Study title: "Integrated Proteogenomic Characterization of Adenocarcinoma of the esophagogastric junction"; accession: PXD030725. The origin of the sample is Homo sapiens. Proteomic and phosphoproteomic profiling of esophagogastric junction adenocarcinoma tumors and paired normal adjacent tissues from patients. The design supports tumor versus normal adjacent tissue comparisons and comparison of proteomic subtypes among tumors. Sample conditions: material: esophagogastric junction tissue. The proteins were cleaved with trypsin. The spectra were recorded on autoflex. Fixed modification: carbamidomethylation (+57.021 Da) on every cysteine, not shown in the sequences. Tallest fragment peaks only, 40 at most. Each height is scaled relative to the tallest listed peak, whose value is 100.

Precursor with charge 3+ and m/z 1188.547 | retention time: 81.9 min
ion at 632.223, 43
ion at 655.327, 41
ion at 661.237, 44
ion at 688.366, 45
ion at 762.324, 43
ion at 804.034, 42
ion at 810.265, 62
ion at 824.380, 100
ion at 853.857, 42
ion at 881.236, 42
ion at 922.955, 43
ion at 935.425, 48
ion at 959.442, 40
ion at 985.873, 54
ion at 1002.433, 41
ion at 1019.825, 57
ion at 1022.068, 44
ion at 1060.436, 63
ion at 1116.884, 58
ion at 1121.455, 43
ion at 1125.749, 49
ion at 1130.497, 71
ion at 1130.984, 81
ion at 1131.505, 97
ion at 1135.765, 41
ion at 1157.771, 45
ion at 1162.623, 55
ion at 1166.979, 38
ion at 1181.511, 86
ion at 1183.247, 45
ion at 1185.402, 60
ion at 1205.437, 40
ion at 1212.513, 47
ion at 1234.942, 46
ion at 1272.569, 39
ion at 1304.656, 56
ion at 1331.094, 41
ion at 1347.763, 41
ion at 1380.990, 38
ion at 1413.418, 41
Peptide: ADPNHLVDDLLTPCSPGDPGAIEMTWMDVPGDK
Reliability: weak, 60%
Precursor neutral mass: 3562.619 Da
Labelled peaks:
959.442,b_18²⁺
1130.497,y_21²⁺
1304.656,b_12